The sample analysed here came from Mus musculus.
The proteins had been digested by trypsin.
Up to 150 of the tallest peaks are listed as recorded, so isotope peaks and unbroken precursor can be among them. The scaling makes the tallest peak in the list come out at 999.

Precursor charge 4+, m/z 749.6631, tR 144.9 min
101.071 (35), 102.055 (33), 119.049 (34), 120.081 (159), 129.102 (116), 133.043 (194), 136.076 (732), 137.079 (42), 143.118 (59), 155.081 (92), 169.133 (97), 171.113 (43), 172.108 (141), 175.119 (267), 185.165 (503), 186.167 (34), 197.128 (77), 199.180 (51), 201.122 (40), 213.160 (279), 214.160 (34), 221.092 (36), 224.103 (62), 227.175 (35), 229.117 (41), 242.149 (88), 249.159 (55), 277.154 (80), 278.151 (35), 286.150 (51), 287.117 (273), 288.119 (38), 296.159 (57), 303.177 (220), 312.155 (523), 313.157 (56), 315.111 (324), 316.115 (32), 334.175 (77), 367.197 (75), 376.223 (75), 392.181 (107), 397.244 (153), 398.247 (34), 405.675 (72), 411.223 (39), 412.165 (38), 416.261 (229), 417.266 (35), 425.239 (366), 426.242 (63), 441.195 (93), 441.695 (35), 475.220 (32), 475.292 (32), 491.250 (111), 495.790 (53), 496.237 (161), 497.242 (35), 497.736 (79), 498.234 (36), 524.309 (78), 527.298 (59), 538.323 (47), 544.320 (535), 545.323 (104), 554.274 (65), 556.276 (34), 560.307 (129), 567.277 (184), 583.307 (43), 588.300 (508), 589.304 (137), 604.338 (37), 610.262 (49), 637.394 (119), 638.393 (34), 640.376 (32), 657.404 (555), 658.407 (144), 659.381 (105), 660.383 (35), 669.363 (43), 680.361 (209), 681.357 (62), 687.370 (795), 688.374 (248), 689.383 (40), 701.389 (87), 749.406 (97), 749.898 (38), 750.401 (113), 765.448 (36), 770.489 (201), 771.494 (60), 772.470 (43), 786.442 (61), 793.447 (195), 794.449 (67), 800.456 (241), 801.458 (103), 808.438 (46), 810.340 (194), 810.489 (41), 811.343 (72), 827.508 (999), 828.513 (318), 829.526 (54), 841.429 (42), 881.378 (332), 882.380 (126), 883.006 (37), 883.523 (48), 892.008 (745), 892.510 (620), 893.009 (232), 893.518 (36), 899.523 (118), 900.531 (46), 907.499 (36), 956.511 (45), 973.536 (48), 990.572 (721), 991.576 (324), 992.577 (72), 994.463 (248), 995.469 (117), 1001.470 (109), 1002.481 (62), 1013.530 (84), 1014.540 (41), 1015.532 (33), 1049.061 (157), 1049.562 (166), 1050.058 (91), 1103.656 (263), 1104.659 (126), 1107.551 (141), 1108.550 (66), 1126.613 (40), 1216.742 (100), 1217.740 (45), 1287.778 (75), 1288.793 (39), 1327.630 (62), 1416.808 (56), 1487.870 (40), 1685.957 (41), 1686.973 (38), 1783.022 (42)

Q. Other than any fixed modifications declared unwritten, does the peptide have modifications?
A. Yes. Mods: carbamidomethylation on C11.

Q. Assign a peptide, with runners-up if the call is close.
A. {"IVPVDIYVPGC(+57.02)PPTAEALLYGILQLQR": "99%"}

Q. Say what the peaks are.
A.
y7+: 827.51
internal PVDIYV: 687.37
y16++: 892.01
imm Y: 136.08
y8+: 990.57
y16++ isotope: 892.51
y5+: 657.40
y4+: 544.32
internal PVD: 312.16
internal PVDIY: 588.30
a2+: 185.17
internal PVDI: 425.24
internal PGC(+57.02): 315.11
y8+ isotope: 991.58
y7+ isotope: 828.51
b2+: 213.16
y1+: 175.12
y9+: 1103.66
internal PVDIYV isotope: 688.37
b7+: 800.46
y16++ 2nd isotope: 893.01
y3+: 416.26
y2+: 303.18
y6+: 770.49
imm C(cam): 133.04
internal PPTAEA: 567.28
y19++ isotope: 1049.56
internal PPTAE: 496.24
y19++: 1049.06
y5+ isotope: 658.41
internal PVDIY isotope: 589.30
y9+ isotope: 1104.66
b6+: 637.39
b8+: 899.52
internal VDIY: 491.25
internal DIY: 392.18
y4+ isotope: 545.32
b7+ isotope: 801.46
y10+: 1216.74
internal VP-CO: 169.13
internal PG: 155.08
y19++ 2nd isotope: 1050.06
internal LQ: 242.15
internal IY: 277.15
b5+: 524.31
internal LYG: 334.18
internal VP: 197.13
y11+: 1287.78
internal PPTA: 367.20
internal IYV: 376.22
y8+ 2nd isotope: 992.58
internal PVDI isotope: 426.24
y14-NH3++: 786.44
y6+ isotope: 771.49
internal GI-CO: 143.12
y4-NH3+: 527.30
internal PPT: 296.16
internal PVD isotope: 313.16
y12+: 1416.81
internal IY-CO: 249.16
y8++: 495.79
y2-NH3+: 286.15
internal LL-CO: 199.18
internal PGC(+57.02)PPT: 610.26
b8+ isotope: 900.53
y10+ isotope: 1217.74
internal GI: 171.11
internal PTAEAL: 583.31
y16+: 1783.02
imm Y isotope: 137.08
y15+: 1685.96
y7-NH3+: 810.49
internal DI: 229.12
internal DI-CO: 201.12
internal PVDIYV 2nd isotope: 689.38
y13+: 1487.87
internal VPVD: 411.22
internal PGC(+57.02)P: 412.17
y15+ isotope: 1686.97
y16-H2O++: 883.01
y16++ 3rd isotope: 893.52
internal YG: 221.09
y3+ isotope: 417.27
imm Q: 101.07
internal PPTAE isotope: 497.24
internal PPT-H2O: 278.15
internal LL: 227.18
b6+ isotope: 638.39
b2+ isotope: 214.16
y3-H2O+: 398.25
a2+ isotope: 186.17
imm E: 102.06
internal PGC(+57.02) isotope: 316.12
y5-NH3+: 640.38

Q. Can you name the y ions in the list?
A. y1, y2, y3, y4, y5, y6, y7, y8, y9, y10, y11, y12, y13, y15, y16 and y19.

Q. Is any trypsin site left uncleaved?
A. None.